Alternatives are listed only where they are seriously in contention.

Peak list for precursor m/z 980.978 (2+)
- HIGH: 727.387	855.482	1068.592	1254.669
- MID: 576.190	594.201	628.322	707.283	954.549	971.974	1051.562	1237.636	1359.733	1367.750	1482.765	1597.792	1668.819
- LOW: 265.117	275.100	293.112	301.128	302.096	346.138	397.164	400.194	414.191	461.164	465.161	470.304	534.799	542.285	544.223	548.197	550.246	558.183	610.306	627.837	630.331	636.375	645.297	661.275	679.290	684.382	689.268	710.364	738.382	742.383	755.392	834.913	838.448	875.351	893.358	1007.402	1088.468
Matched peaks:
| m/z | ion |
|---|---|
| 1254.669 | y10 |
| 727.387 | y6 |
| 1068.592 | y9 |
| 855.482 | y7 |
| 954.549 | y8 |
| 1237.636 | y10-17 |
| 1051.562 | y9-17 |
| 1367.750 | y11 |
| 1597.792 | y13 |
| 576.190 | b5-18 |
| 1482.765 | y12 |
| 971.974 | parent-18^2 |
| 594.201 | b5 |
| 707.283 | b6 |
| 689.268 | b6-18 |
| 710.364 | y6-17 |
| 265.117 | a2 |
| 414.191 | internal PC[+57.0215]R |
| 1088.468 | b9-18 |
| 627.837 | y10^2 |
| 679.290 | a6 |
| 875.351 | b7-18 |
| 893.358 | b7 |
| 302.096 | internal ADD |
| 1007.402 | b8 |
| 838.448 | y7-17 |
| 461.164 | b4-18 |
| 684.382 | y11^2 |
| 346.138 | b3-18 |
| 293.112 | b2 |
| 301.128 | internal WN |
| 610.306 | internal PC[+57.0215]RPV |
| 630.331 | y5 |
| 465.161 | internal YADD |
| 400.194 | internal WNV |
| 542.285 | internal KPC[+57.0215]R |
| 470.304 | y4 |
| 275.100 | b2-18 |
| 534.799 | y9^2 |
Candidate peptides:
- EYADDIWNVKPC[+57.0215]RPVV (near certain)
Modified residues: carbamidomethylation on C12
Calculated monoisotopic mass: 1959.9513 Da
Bonds covered: 11 of 15
Observed mass: 1959.941 Da

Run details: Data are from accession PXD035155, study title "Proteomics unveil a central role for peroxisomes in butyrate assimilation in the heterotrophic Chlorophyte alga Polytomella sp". Origin (species): Polytomella sp. SAG 198.80. Enzymatic digestion was performed using trypsin. Which instrument? Q Exactive HF.